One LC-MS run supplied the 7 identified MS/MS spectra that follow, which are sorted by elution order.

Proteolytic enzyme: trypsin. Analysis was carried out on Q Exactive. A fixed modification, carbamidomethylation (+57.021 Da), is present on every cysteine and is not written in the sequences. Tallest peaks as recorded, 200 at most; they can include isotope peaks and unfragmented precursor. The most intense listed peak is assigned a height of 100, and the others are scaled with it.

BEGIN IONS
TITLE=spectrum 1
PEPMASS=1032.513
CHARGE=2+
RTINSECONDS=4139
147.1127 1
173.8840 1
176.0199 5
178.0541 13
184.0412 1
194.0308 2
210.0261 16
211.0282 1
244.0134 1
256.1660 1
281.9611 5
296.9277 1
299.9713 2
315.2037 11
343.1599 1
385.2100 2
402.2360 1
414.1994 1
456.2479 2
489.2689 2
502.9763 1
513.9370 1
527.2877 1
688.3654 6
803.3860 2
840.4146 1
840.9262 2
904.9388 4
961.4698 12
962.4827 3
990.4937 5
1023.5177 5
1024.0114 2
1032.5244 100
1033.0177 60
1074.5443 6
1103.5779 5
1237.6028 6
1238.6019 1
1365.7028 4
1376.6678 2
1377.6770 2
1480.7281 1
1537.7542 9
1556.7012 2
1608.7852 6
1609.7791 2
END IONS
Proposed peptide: AAIEAAGDKYISADAQSSPAK - firm
Modified residues: none | Formula: C88H142N24O33 | Residues whose order the peaks leave open: A1-I3, S12-A13, A15-Q16, P19-A20
Fragment annotation:
ion	m/z
precursor++	1032.52
precursor++ M+1	1033.02
y10	961.47
y3	315.20
y15	1537.75
y7	688.37
y12	1237.60
y11	1074.54
y16	1608.79
b11	1103.58
b10	990.49
precursor-H2O++	1023.52
y18++	904.94
y13	1365.70
b5	456.25
y5	489.27
precursor-H2O++ M+1	1024.01
b14	1376.67
y16 M+1	1609.78
y8	803.39
b4	385.21
b14 M+1	1377.68
y4	402.24
y17++	840.41
y12 M+1	1238.60
b6	527.29
int. SSPA	343.16
y14	1480.73
b3	256.17
y1	147.11

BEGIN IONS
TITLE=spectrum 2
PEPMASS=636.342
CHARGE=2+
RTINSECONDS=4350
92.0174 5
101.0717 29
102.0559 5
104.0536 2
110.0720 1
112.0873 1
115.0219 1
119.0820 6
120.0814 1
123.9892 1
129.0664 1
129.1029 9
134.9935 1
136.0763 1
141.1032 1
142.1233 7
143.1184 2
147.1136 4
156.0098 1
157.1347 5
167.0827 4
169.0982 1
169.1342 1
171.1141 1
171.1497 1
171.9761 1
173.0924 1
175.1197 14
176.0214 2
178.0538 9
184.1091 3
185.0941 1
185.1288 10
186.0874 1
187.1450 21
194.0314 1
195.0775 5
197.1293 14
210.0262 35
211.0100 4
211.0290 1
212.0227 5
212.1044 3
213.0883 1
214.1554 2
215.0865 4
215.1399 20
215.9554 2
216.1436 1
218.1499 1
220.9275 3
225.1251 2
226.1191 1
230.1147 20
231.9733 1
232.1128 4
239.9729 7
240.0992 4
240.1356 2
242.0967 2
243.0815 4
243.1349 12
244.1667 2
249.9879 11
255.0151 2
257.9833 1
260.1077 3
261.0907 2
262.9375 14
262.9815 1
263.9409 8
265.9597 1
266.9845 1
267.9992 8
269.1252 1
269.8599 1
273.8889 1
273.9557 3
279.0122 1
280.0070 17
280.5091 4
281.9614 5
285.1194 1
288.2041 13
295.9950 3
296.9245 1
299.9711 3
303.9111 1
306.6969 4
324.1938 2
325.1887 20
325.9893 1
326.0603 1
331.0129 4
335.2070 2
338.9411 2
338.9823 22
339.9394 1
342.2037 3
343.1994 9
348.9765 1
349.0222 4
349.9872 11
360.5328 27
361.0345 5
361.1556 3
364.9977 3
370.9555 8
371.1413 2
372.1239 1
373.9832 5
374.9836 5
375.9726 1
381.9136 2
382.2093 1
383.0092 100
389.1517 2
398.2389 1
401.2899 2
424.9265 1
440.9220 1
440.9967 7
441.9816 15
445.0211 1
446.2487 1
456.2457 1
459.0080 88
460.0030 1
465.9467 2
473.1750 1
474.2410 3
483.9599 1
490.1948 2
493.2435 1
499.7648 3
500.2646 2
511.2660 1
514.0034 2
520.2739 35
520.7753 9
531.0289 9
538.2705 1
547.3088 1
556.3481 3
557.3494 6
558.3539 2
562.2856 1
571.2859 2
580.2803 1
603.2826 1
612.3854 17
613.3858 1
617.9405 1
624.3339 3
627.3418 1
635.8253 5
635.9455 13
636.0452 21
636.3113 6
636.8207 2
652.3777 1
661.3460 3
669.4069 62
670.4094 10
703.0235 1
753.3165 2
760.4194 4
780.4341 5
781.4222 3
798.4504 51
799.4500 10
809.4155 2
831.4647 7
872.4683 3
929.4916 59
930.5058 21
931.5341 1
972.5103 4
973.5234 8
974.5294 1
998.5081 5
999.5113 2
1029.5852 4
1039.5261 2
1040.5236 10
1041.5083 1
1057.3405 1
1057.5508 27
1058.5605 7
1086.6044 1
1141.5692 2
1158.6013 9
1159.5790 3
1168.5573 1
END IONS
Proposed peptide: ITQMEGPNILR - firm
Modified residues: none | Formula: C54H94N16O17S | Residues whose order the peaks leave open: P7-N8
Fragment annotation:
ion	m/z
y6	669.41
y8	929.49
y7	798.45
y9-H2O++	520.27
Imm-Q	101.07
y9	1057.55
a2	187.15
b2	215.14
b3-H2O	325.19
y5	612.39
y1	175.12
b2-H2O	197.13
y2	288.20
y9-NH3	1040.52
y7 M+1	799.45
y6 M+1	670.41
y9-H2O++ M+1	520.78
y10	1158.60
b3	343.20
y9 M+1	1058.56
Imm-E	102.06
y7-H2O	780.43
y5++	306.70
y7-NH3	781.42
b4	474.24
int. TQM	361.16
y10-NH3++	571.29
int. QME	389.15
Imm-M	104.05
y10-NH3	1141.57
y3	401.29
y6++	335.21
int. QME-H2O	371.14
b5	603.28
y6-NH3	652.38
b2 M+1	216.14
precursor-H2O++	627.34
y5 M+1	613.39
int. GPNI	382.21
a4	446.25
int. GPN	269.13
y8-H2O++	456.25
Imm-R-NH3	112.09

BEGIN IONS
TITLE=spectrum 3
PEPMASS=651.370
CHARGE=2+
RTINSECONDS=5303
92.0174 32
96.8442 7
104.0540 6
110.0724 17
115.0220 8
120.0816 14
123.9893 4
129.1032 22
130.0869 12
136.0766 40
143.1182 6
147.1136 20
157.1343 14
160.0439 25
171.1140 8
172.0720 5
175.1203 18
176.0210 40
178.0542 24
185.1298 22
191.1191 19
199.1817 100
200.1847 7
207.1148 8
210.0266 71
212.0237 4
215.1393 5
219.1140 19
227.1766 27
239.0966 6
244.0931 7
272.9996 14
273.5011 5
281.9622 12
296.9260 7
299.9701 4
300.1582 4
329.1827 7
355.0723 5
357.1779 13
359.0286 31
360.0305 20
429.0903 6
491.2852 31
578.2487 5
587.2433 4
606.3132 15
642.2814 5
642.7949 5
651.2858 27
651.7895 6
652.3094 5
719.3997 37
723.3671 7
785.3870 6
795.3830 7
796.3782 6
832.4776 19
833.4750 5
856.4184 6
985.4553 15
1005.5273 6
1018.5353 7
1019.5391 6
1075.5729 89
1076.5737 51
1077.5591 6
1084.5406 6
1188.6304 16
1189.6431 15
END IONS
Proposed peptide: ILGGEILDGSTVK - firm
Modified residues: none | Formula: C57H100N14O20 | Residues whose order the peaks leave open: G4-E5, G9-V12
Fragment annotation:
ion	m/z
a2	199.18
y11	1075.57
y11 M+1	1076.57
y7	719.40
y5	491.29
b2	227.18
y1-H2O	129.10
y1	147.11
y8	832.48
y12	1188.63
y6	606.31
y12 M+1	1189.64
int. LGGE	357.18
y1-NH3	130.09
int. GGE	244.09
y10	1018.54
a2 M+1	200.18
y10 M+1	1019.54
y8 M+1	833.48
int. GEI	300.16

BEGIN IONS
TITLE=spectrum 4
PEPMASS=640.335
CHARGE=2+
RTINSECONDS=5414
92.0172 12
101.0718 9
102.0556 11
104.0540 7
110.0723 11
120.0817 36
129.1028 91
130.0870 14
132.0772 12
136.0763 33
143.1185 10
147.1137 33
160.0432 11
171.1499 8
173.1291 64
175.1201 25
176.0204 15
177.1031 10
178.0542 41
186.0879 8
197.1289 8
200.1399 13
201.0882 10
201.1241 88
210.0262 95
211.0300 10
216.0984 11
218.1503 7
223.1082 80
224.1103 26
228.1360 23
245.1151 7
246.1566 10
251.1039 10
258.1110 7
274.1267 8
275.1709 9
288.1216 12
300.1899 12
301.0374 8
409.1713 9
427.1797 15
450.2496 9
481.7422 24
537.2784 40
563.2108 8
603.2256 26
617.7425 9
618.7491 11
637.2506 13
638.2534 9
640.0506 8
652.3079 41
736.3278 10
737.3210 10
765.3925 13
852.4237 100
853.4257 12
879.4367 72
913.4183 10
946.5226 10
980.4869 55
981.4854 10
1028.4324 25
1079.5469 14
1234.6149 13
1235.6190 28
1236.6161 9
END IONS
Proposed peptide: SLVQSLDSGFAR - firm
Modified residues: none | Formula: C55H90N16O19 | Residues whose order the peaks leave open: S1-L2, G9-F10
Fragment annotation:
ion	m/z
y8	852.42
b2	201.12
a2	173.13
y9	980.49
y6	652.31
y5	537.28
Imm-F	120.08
y1	175.12
y9-H2O++	481.74
y10	1079.55
y7	765.39
y8 M+1	853.43
b3	300.19
y2	246.16
y9 M+1	981.49
y4	450.25
Imm-Q	101.07

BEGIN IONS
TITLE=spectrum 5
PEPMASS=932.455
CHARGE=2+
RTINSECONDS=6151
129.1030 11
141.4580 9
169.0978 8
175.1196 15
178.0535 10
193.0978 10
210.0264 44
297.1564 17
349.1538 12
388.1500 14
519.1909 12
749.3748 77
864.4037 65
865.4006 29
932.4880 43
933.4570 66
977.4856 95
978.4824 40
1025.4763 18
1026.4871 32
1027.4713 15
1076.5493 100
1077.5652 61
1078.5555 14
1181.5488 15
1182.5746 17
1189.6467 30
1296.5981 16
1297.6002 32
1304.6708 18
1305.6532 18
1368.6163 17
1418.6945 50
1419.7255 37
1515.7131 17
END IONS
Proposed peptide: GVMSANDIVIDAGNANFR - good
Modified residues: none | Formula: C78H126N24O27S | Residues whose order the peaks leave open: G1-A5, A12-F17
Fragment annotation:
ion	m/z
y10	1076.55
y9	977.49
y7	749.37
y8	864.40
y13	1418.69
y9 M+1	978.48
y11	1189.65
y8 M+1	865.40
y12	1304.67
y1	175.12
int. SAND	388.15
a2	129.10

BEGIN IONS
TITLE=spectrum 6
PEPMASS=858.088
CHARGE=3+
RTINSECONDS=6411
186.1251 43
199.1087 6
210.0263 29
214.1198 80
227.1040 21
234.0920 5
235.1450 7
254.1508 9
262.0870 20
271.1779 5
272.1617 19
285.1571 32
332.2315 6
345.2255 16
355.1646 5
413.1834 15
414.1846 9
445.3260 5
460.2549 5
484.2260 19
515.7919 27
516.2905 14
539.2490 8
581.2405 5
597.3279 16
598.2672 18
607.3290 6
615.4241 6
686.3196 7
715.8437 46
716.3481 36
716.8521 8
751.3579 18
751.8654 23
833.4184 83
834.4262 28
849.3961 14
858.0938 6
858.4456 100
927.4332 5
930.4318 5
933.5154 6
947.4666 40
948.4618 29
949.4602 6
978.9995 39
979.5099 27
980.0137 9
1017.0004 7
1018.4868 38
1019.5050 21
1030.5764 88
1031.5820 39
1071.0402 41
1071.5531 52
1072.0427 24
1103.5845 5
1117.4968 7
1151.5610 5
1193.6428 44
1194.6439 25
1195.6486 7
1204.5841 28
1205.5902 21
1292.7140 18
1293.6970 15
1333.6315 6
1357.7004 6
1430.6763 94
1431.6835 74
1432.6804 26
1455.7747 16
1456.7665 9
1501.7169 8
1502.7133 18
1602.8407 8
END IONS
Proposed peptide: GITCPSPEGAFYVYPSCAGLIGKK - good
Modified residues: only the fixed ones | Formula: C116H178N28O34S2 | Residues whose order the peaks leave open: G1-T3, P5-S6, P7-A10, S16-A18, G19-I21, G22-K24
Fragment annotation:
ion	m/z
y10	1030.58
y11	1193.64
y20++	1071.04
y10 M+1	1031.58
y18++	979.00
b23-H2O++	1204.58
y10++	515.79
y18++ M+1	979.51
y11 M+1	1194.64
b3	272.16
y12	1292.71
b6-H2O	598.27
y13	1455.77
y11++	597.33
y10++ M+1	516.29
y13 M+1	1456.77
b3-H2O	254.15
y18++ M+2	980.01
int. PSPEGA	539.25
y14	1602.84
y11 M+2	1195.65
b11	1117.50
precursor+++	858.09
y6	615.42
y3	332.23
y9	933.52
int. PEGA	355.16

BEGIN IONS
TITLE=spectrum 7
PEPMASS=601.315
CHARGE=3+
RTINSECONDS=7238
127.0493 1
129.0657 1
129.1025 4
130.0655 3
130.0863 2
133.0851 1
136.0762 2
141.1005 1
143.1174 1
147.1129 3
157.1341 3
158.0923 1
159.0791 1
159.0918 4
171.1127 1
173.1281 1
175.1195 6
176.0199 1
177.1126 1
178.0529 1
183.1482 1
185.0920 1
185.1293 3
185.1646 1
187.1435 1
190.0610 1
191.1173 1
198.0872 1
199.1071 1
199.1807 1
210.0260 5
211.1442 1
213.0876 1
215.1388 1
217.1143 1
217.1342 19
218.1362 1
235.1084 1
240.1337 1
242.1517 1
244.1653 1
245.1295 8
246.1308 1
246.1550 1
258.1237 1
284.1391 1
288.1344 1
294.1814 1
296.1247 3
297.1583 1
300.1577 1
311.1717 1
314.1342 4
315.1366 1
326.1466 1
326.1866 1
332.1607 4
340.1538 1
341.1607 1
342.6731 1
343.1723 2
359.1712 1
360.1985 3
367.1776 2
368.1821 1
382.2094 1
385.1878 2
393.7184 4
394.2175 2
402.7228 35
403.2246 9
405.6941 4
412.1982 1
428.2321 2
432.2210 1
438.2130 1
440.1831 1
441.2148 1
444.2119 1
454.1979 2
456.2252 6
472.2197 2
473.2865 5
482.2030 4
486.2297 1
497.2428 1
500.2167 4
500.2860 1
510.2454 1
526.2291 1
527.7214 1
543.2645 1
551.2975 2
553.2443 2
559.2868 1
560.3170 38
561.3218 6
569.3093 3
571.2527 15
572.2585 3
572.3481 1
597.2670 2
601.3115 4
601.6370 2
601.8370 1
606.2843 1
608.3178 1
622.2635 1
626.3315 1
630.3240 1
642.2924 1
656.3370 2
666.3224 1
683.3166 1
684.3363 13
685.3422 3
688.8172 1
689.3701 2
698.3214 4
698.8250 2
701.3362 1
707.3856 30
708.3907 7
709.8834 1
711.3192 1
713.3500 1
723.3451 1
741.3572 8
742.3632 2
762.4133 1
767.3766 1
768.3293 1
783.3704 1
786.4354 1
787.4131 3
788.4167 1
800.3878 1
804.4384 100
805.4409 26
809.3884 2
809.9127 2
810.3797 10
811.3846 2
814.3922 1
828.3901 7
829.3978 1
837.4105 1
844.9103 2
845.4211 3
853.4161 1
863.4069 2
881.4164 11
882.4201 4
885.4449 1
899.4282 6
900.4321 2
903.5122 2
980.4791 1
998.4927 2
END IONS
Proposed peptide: DPTWALGSAVPFSLNAR - firm
Modified residues: none | Formula: C82H124N22O24 | Residues whose order the peaks leave open: D1-P2
Fragment annotation:
ion	m/z
y7	804.44
y5	560.32
y7++	402.72
y6	707.39
y7 M+1	805.44
int. PF-CO	217.13
b5	571.25
b6	684.34
b9-H2O	881.42
b8-H2O	810.38
y7++ M+1	403.22
int. PF	245.13
b7	741.36
y6 M+1	708.39
b8	828.39
b9	899.43
y1	175.12
y5 M+1	561.32
int. PTWA	456.23
y4	473.29
b4-H2O	482.20
Imm-W	159.09
precursor+++	601.31
y7-H2O++	393.72
b4	500.22
b9-H2O M+1	882.42
b3	314.13
int. PFS	332.16
y7-NH3	787.41
b3-H2O	296.12
b6 M+1	685.34
int. PTWAL	569.31
int. AL	185.13
int. AL-CO	157.13
b5 M+1	572.26
y3	360.20
int. PTW-H2O	367.18
b8-H2O M+1	811.38
b5-H2O	553.24
int. PTW	385.19
y7-H2O++ M+1	394.22
int. WALG	428.23
b10	998.49
b9 M+1	900.43
y6-H2O	689.37
b7 M+1	742.36
y3-NH3	343.17
a4	472.22
y8	903.51
int. PT	199.11
int. PTWALG	626.33
b6-H2O	666.32
b8 M+1	829.40
y2	246.16
int. TWA	359.17
b7-H2O	723.35
int. PF-CO M+1	218.14
int. WA	258.12
int. LG-CO	143.12
y7-H2O	786.44
b2	213.09
b10-H2O	980.48
int. LG	171.11
int. PFSLNA	630.32
int. PF M+1	246.13
a2	185.09
y7-NH3 M+1	788.42
int. ALG	242.15
int. FS	235.11
y1-NH3	158.09
int. PFSLN	559.29
int. TW	288.13
int. PTW-H2O M+1	368.18
int. TWA-H2O	341.16
b3 M+1	315.14